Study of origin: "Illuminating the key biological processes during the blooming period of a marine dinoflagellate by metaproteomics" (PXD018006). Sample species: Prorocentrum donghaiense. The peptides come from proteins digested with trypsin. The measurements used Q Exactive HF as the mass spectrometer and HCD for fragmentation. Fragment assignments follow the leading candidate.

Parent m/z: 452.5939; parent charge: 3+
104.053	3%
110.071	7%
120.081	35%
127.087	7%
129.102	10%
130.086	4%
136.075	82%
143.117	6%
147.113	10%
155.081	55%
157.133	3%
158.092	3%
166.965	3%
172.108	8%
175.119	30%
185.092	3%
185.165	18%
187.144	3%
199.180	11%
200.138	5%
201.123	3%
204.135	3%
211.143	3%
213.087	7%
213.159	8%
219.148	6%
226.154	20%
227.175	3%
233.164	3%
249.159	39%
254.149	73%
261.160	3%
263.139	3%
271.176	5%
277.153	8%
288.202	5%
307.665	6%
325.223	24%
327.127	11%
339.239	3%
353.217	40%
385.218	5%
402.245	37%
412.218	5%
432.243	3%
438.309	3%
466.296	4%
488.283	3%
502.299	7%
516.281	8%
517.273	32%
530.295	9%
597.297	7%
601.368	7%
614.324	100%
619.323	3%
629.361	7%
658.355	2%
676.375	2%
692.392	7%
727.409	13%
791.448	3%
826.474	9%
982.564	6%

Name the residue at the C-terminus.
That is arginine (R).

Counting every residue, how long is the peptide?
12 residues in total.

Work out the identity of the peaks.
175.12 (y1) | 288.20 (y2) | 402.25 (y3) | 517.27 (y4) | 614.32 (y5) | 307.67 (y5(2+)) | 727.41 (y6) | 826.47 (y7) | 982.56 (y9) | 277.15 (b2) | 530.30 (b5) | 629.36 (b6) | 158.09 (y1-NH3) | 271.18 (y2-NH3) | 385.22 (y3-NH3) | 597.30 (y5-NH3) | 249.16 (a2) | 502.30 (a5) | 601.37 (a6) | 127.09 (PG-CO internal) | 155.08 (PG internal) | 185.09 (PD-CO internal) | 185.17 (VL-CO internal) | 211.14 (LP internal) | 213.09 (PD internal) | 213.16 (VL internal) | 254.15 (PGV internal) | 327.13 (PDN internal) | 353.22 (PGVV internal) | 136.08 (imm(Y))

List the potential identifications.
YLPGVVLPDNIR
ID confidence: 99%

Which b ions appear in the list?
b2, b5 and b6.

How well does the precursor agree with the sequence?
Theoretical m/z 452.5942; mass error -0.7 ppm.

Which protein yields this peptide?
Glycerol-3-phosphate dehydrogenase [NAD(+)] (PCOR1329_LOCUS69153, A0ABN9WT98, Prorocentrum cordatum), residues 38 to 49.